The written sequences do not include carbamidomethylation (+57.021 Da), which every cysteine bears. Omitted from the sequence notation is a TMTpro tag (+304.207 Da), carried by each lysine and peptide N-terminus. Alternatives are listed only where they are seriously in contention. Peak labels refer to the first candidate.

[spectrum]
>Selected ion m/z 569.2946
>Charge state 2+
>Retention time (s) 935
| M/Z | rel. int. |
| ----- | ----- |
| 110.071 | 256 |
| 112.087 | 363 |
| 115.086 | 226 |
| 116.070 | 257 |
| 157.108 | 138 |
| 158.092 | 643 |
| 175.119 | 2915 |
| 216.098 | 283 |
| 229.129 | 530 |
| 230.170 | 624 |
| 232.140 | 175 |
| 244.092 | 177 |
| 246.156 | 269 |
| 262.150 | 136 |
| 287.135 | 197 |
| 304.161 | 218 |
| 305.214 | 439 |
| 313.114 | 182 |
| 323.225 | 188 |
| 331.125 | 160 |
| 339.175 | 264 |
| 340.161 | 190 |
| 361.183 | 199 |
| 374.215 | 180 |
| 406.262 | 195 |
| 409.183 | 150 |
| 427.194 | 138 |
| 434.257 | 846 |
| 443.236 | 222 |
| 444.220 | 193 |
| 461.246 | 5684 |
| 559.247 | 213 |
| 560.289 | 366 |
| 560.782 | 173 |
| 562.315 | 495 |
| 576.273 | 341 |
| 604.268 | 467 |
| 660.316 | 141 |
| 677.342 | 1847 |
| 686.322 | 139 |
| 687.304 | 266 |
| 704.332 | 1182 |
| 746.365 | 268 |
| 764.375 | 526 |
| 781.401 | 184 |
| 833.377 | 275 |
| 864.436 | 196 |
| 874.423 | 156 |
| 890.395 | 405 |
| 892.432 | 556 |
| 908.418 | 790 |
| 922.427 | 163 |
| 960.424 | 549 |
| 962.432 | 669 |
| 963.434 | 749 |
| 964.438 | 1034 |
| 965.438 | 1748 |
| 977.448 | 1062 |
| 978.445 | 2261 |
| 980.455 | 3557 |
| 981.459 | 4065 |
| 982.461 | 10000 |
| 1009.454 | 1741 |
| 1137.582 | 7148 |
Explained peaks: 175.119: y1, 246.156: y2, 374.215: y3, 461.246: y4, 576.273: y5, 704.332: y6, 434.257: b1, 562.315: b2, 677.342: b3, 764.375: b4, 892.432: b5, 157.108: y1-H2O, 158.092: y1-NH3, 229.129: y2-NH3, 443.236: y4-H2O, 444.220: y4-NH3, 559.247: y5-NH3, 686.322: y6-H2O, 687.304: y6-NH3, 660.316: b3-NH3, 746.365: b4-H2O, 874.423: b5-H2O, 406.262: a1, 864.436: a5, 560.289: precursor-H2O^2+, 560.782: precursor-NH3^2+, 1137.582: precursor, 287.135: int(SQA), 313.114: int(QDS-H2O), 331.125: int(QDS), 112.087: imm R-NH3, 305.214: cleaved tag
Likeliest peptide: EQDSQAR (confidence 99%)
PTMs: only the fixed ones
Elemental formula: C39[13C]7H77N13[15N]2O18
Theoretical neutral mass: 1136.5747 Da
Mass error: -0.0 ppm
Share of listed intensity explained: 45%
Species: Mus musculus
Residues whose order the peaks leave open: none

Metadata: Sample: Mus musculus. Sample details: material: chondrocytes; extract: total protein (unenriched); fraction: 05. Proteolysis: trypsin. Data acquired on Orbitrap Fusion Lumos.